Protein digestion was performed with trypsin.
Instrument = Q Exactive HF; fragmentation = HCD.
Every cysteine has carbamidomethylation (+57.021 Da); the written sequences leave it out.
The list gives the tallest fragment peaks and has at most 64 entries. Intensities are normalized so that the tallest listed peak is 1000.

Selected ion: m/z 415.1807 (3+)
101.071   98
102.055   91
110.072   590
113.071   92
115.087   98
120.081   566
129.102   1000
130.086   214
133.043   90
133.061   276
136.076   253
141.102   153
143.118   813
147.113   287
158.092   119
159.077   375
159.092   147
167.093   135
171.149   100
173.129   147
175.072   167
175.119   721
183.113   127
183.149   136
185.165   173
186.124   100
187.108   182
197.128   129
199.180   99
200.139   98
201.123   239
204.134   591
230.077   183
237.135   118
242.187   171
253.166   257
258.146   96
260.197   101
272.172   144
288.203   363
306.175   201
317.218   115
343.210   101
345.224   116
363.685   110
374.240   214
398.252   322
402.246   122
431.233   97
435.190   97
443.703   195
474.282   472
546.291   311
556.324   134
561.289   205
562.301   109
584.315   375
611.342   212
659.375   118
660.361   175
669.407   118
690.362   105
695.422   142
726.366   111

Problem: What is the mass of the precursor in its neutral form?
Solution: The m/z less the proton mass (1.00728), all multiplied by 3, is 1242.520 Da.

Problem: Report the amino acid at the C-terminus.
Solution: Arginine (R)

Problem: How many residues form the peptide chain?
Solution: 9 residues.

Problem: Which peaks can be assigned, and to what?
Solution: 175.119 [y1]; 288.203 [y2]; 474.282 [y3]; 611.342 [y4]; 306.175 [y4(2+)]; 726.366 [y5]; 363.685 [y5(2+)]; 443.703 [y6(2+)]; 158.092 [y1-17]; 435.190 [y6-17(2+)]; 101.071 [immonium Q]; 110.072 [immonium H]; 133.043 [immonium C(cam)]; 159.092 [immonium W]

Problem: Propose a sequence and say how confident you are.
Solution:
1. DQNCDHWIR	confident, 99%

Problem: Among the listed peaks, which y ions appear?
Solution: y1, y2, y3, y4, y5 and y6.

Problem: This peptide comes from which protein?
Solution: Lipocalin 2 (LCN2, A0A9L0SLH9), residues 201 to 209.